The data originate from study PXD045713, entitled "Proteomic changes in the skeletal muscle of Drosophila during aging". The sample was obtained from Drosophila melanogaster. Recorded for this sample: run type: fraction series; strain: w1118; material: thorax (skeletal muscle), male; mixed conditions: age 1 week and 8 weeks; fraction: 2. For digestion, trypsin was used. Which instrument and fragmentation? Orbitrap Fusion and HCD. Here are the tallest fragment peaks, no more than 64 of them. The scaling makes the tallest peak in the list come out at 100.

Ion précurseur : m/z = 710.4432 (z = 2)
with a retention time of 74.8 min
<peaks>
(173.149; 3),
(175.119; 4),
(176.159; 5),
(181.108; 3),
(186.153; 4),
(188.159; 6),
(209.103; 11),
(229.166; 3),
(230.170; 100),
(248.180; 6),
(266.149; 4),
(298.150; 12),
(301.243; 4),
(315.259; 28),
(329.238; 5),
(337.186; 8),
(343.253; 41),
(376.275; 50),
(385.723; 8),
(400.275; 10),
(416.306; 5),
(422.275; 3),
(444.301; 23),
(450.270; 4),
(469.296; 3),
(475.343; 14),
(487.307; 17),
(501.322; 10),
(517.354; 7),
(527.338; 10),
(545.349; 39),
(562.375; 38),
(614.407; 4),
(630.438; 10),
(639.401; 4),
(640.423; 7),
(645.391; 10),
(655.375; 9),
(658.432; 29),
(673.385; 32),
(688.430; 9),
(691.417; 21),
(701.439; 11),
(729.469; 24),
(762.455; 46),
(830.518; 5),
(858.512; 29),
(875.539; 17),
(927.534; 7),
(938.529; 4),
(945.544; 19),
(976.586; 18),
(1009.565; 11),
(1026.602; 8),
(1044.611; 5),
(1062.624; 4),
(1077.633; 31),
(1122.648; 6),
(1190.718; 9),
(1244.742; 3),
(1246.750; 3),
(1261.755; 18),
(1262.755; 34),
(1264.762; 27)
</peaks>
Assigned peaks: 230.17 whole tag, 315.26 a1, 343.25 b1, 376.28 y1, 416.31 a2, 444.30 b2, 475.34 y2, 517.35 a3, 527.34 b3-H2O, 545.35 b3, 562.38 y3, 630.44 a4, 640.42 b4-H2O, 658.43 b4, 691.42 y4, 701.44 precursor-H2O^2, 729.47 b5, 762.46 y5, 830.52 a6, 858.51 b6, 875.54 y6, 927.53 b7-H2O, 945.54 b7, 976.59 y7, 1026.60 b8-H2O, 1044.61 b8, 1077.63 y8
Candidate: [+229.1629]-LTTIAESVK[+229.1629] (99%)
PTMs: a TMT 6/10/11-plex tag on the N-terminus and a TMT 6/10/11-plex tag on K9; Elemental formula: C58[13C]8H116N12[15N]2O19; Monoisotopic mass: 1418.8750 Da; Precursor error: -2.2 ppm; Matched intensity: 67%; Bond coverage: 8 of 8; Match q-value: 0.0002; Precursor neutral mass: 1418.872 Da; Stretches of unproven order: none